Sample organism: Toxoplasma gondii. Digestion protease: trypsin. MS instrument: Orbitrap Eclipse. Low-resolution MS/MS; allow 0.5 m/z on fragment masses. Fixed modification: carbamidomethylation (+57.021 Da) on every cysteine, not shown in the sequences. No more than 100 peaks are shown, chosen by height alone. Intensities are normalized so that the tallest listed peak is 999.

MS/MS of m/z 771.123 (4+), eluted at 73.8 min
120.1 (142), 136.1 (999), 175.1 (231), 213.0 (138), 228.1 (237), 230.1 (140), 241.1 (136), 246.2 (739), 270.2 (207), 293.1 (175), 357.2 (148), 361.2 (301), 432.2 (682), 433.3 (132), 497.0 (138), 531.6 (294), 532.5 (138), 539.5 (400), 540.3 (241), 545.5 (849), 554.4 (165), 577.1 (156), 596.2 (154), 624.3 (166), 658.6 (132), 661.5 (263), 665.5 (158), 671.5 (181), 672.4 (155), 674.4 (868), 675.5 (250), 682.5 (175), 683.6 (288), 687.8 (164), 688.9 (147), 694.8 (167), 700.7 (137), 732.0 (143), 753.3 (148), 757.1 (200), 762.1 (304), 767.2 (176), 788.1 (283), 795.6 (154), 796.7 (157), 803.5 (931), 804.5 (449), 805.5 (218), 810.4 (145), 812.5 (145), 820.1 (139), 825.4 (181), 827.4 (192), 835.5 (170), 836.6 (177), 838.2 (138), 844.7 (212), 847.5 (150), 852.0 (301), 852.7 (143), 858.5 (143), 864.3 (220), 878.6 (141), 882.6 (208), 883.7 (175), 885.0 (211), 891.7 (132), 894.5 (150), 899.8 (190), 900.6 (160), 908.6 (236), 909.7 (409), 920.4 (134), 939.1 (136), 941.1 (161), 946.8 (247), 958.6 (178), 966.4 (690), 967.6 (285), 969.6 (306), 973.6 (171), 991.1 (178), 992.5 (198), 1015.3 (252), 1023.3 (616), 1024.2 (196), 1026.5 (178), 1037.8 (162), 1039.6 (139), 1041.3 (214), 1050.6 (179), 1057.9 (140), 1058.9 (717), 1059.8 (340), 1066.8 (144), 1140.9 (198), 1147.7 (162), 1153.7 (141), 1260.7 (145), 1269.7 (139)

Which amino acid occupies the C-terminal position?
Arginine, i.e. R.

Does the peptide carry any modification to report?
Yes, this peptide carries oxidation on M7.

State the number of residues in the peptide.
A total of 26 residues.

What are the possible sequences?
VQEEKEM[+15.9949]KELLNSQLNDAYEELADAR [99%]

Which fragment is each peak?
- Imm-Y, 136.1
- y1, 175.1
- b2 or y2-H2O, 228.1
- y2, 246.2
- b3, 357.2
- y3, 361.2
- y4, 432.2
- y4 M+1, 433.3
- y5, 545.5
- y6, 674.4
- y6 M+1, 675.5
- b13²⁺, 788.1
- y7, 803.5
- y7 M+1, 804.5
- b14²⁺, 852.0
- b15²⁺, 908.6
- y8, 966.4
- y8 M+1, 967.6
- b17²⁺, 1023.3
- b18²⁺, 1058.9

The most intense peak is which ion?
The peak at m/z 136.1 is the ion Imm-Y, which here means the immonium ion of tyrosine.